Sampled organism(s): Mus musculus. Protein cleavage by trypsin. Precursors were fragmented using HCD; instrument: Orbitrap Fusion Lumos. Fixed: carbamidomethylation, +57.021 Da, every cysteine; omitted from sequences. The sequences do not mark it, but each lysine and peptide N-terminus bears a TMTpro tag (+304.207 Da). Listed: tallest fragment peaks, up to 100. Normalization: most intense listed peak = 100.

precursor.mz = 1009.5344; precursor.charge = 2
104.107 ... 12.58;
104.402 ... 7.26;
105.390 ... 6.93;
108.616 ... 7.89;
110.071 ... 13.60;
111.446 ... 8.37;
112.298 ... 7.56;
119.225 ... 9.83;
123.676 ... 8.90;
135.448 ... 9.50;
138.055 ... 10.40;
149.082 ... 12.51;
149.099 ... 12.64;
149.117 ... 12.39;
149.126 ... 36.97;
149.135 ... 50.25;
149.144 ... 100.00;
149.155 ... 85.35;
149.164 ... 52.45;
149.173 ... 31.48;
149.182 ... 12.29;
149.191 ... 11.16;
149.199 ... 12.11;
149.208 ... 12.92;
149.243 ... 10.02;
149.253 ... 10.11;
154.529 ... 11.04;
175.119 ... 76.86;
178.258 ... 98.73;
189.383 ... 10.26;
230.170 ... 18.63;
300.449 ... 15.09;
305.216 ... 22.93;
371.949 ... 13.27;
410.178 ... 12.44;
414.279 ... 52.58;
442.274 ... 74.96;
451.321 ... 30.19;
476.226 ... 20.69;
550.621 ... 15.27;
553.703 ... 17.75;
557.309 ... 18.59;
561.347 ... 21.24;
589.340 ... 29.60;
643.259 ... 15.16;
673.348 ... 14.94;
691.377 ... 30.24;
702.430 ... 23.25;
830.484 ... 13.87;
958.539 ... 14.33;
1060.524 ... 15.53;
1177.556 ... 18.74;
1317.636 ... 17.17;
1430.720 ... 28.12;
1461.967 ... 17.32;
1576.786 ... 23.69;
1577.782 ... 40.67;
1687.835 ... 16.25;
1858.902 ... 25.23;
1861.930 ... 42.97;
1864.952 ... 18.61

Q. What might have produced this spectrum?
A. HFLQQATQVNAWDR
Conf.: 99%
Also possible: none found

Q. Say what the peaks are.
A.
110.071 immonium H
175.119 y1+
305.216 tag ion
414.279 a1+
442.274 b1+
476.226 y3+
557.309 b7-NH3++
561.347 a2+
589.340 b2+
702.430 b3+
830.484 b4+
958.539 b5+
1060.524 y9+
1576.786 y13+
1577.782 y13+ M+1

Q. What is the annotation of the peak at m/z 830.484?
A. That's b4+ at m/z 830.484, in other words the first 4 residues (HFLQ), charge 1+.

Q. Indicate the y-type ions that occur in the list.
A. y1, y3, y9 and y13.

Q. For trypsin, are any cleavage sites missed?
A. It has none.

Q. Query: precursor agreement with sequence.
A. A theoretical m/z of 1009.5300 puts the error at +4.4 ppm.